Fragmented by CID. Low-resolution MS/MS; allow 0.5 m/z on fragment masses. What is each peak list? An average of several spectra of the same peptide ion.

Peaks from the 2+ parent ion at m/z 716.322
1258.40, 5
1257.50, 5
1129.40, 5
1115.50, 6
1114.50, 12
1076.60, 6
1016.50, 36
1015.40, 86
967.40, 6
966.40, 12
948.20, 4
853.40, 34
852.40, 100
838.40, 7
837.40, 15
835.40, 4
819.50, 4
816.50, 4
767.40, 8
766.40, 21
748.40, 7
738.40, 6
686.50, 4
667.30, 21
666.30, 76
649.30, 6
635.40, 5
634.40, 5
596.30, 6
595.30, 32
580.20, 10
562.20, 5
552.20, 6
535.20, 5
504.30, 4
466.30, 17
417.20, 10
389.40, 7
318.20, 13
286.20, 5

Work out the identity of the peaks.
- 466.30: y3 +YQR
- 595.30: y4 +E
- 666.30: y5 +A
- 852.40: y6 +W
- 1015.40: y7 +Y
- 1114.50: y8 +V
- 318.20: b3 +MGE
- 417.20: b4 +V
- 580.20: b5 +Y
- 766.40: b6 +W
- 837.40: b7 +A
- 966.40: b8 +E
- 1129.40: b9 +Y
- 1257.50: b10 +Q
- 286.20: y2-NH3
- 649.30: y5-NH3
- 835.40: y6-NH3
- 562.20: b5-H2O
- 748.40: b6-H2O
- 819.50: b7-H2O
- 552.20: a5
- 738.40: a6
- 596.30: y4 iso1
- 667.30: y5 iso1
- 767.40: b6 iso1
- 838.40: b7 iso1
- 853.40: y6 iso1
- 967.40: b8 iso1
- 1016.50: y7 iso1
- 1115.50: y8 iso1
- 1258.40: b10 iso1

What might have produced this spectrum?
MGEVYWAEYQR
Probability: 99%